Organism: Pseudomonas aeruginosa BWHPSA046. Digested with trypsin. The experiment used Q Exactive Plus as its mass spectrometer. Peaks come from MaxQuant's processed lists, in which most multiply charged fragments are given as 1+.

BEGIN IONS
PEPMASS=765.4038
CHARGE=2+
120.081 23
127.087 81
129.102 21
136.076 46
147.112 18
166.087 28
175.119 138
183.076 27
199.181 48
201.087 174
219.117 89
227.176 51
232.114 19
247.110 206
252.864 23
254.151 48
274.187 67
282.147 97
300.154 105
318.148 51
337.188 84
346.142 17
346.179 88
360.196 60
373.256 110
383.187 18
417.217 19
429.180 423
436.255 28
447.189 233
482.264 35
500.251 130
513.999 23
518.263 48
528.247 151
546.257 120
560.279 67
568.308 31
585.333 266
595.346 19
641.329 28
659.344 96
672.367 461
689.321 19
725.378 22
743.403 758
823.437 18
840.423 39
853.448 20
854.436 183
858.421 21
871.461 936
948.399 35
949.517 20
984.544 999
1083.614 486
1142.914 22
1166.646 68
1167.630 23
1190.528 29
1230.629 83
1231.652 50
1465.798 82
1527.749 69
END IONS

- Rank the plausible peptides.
  1. EAVM(+15.99)VLQASPDVVR (99%)

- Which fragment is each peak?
  y1 +R at 175.119, y2 +V at 274.187, y3 +V at 373.256, y5 +PD at 585.333, y6 +S at 672.367, y7 +A at 743.403, y8 +Q at 871.461, y9 +L at 984.544, y10 +V at 1083.614, b2 +EA at 201.087, b3 +V at 300.154, b4 +M(+15.99) at 447.189, b5 +V at 546.257, b6 +L at 659.344, y5-17 at 568.308, y8-18 at 853.448, y8-17 at 854.436, y11-64 at 1166.646, b2-18 at 183.076, b3-18 at 282.147, b4-18 at 429.180, b5-18 at 528.247, b6-64 at 595.346, b6-18 at 641.329, b8-18 at 840.423, a5 at 518.263, internal VM(+15.99)-28 at 219.117, internal VM(+15.99) at 247.110, internal AVM(+15.99) at 318.148, internal VM(+15.99)V at 346.179, internal M(+15.99)VL at 360.196, internal AVM(+15.99)V at 417.217

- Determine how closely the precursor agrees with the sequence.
  Calculation gives m/z 765.4032, hence an error of +0.7 ppm.